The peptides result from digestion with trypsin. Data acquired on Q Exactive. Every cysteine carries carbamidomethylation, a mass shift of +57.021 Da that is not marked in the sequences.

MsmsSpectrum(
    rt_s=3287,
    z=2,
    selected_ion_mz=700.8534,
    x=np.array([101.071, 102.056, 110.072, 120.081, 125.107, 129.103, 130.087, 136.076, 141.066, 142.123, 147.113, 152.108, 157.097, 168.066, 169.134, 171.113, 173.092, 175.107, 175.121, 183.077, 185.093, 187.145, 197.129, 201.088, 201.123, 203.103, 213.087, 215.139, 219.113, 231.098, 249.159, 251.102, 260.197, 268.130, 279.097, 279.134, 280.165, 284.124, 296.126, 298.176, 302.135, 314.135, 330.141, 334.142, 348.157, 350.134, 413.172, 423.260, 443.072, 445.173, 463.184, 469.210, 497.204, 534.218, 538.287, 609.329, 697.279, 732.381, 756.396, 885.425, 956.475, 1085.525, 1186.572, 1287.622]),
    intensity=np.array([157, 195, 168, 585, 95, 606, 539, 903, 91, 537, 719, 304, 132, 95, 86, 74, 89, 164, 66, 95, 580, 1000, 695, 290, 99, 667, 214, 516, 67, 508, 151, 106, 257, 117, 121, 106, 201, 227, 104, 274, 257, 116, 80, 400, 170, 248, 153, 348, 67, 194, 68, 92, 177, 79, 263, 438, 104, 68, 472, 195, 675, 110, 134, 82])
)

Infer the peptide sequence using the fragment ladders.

For the precursor at m/z 700.8534 in charge state 2+, the neutral mass is 1399.692 Da.

Beginning at water plus a proton (19.018), read the y ions from the C-terminus:
y1 147.113: +128.095 = K
y2 260.197: +113.084 = L/I
y3 423.260: +163.063 = Y
y4 538.287: +115.027 = D
y5 609.329: +71.042 = A
y6 756.396: +147.067 = F
y7 885.425: +129.029 = E
y8 956.475: +71.050 = A
y9 1085.525: +129.050 = E
y10 1186.572: +101.047 = T
y11 1287.622: +101.050 = T
What remains between the final y ion and the whole peptide (MH+)? 113.08 = L/I

The peptide in the match is LTTEAEFADYIK, at 1399.687 Da by calculation. The mass differences alone cannot distinguish L from I.

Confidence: near certain
Assigned peaks: 102.06 is imm. E, 120.08 is imm. F, 129.10 is y1-H2O, 130.09 is y1-NH3, 136.08 is imm. Y, 147.11 is y1, 173.09 is EA-CO internal, 175.11 is TT-CO internal, 183.08 is EA-H2O internal, 185.09 is TT-H2O internal, 187.15 is a2, 197.13 is b2-H2O, 201.09 is EA internal, 203.10 is TT internal, 213.09 is TE-H2O internal, 215.14 is b2, 219.11 is FA internal, 231.10 is TE internal, 251.10 is DY-CO internal, 260.20 is y2, 279.10 is DY internal, 284.12 is TEA-H2O internal, 298.18 is b3-H2O, 302.14 is TEA internal, 334.14 is FAD internal, 348.16 is AEF internal, 350.13 is ADY internal, 423.26 is y3, 463.18 is EFAD internal, 497.20 is FADY internal, 538.29 is y4, 609.33 is y5, 756.40 is y6, 885.43 is y7, 956.48 is y8, 1085.53 is y9, 1186.57 is y10, 1287.62 is y11